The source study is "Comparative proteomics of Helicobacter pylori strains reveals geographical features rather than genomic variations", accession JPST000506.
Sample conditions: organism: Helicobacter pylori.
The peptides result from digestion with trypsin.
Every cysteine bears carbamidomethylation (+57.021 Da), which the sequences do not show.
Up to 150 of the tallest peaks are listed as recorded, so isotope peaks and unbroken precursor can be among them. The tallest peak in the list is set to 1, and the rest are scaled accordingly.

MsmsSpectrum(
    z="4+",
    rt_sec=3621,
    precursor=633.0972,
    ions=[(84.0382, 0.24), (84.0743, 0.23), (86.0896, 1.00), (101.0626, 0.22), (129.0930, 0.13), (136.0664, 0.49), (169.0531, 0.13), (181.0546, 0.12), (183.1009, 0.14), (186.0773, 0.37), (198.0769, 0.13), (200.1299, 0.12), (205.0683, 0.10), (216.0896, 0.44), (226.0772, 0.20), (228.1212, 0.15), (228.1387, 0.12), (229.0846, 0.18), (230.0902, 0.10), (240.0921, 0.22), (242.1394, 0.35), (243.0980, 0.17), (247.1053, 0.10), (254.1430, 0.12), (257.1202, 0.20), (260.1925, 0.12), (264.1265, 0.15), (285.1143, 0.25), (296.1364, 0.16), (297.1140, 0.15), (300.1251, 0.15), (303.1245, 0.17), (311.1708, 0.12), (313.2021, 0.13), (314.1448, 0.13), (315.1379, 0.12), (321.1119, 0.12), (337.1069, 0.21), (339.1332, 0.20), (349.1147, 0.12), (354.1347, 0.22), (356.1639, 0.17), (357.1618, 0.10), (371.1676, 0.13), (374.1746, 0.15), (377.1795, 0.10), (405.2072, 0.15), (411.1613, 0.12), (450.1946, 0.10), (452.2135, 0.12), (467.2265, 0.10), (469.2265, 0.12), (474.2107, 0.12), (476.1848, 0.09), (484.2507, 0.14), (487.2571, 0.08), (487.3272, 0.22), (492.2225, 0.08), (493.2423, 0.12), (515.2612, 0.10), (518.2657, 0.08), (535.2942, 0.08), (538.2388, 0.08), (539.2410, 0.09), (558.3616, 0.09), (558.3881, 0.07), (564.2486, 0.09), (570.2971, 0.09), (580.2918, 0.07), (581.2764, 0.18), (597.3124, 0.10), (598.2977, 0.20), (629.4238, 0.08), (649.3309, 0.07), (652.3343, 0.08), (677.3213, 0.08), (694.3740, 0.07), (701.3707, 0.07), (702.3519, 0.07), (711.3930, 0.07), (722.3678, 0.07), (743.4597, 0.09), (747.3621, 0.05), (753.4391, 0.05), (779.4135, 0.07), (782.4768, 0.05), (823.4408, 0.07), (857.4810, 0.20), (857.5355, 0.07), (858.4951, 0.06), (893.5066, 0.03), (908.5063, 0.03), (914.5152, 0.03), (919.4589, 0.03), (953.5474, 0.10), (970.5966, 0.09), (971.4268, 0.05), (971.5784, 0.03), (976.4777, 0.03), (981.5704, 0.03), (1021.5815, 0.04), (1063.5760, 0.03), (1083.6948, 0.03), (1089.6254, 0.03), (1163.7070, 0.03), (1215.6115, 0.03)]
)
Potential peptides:
1) SQSAIQYLQGQQNILNNAANLLK | good, 90%
Calculated mass: 2528.3347 Da
Explained intensity: 20%
Protein's organism: Helicobacter pylori
Order not shown by the fragments: S1-Q2, Q6-N13, N20-L21, L22-K23
Fragment matches:
m/z 216.0896: b2
m/z 260.1925: y2
m/z 285.1143: b3-H2O
m/z 303.1245: b3
m/z 356.1639: b4-H2O
m/z 374.1746: b4
m/z 469.2265: b5-H2O
m/z 487.2571: b5
m/z 487.3272: y4
m/z 558.3616: y5
m/z 597.3124: b6-H2O
m/z 598.2977: b6-NH3
m/z 629.4238: y6
m/z 743.4597: y7
m/z 857.4810: y8
m/z 858.4951: y8 13C
m/z 953.5474: y9-NH3
m/z 970.5966: y9
m/z 1083.6948: y10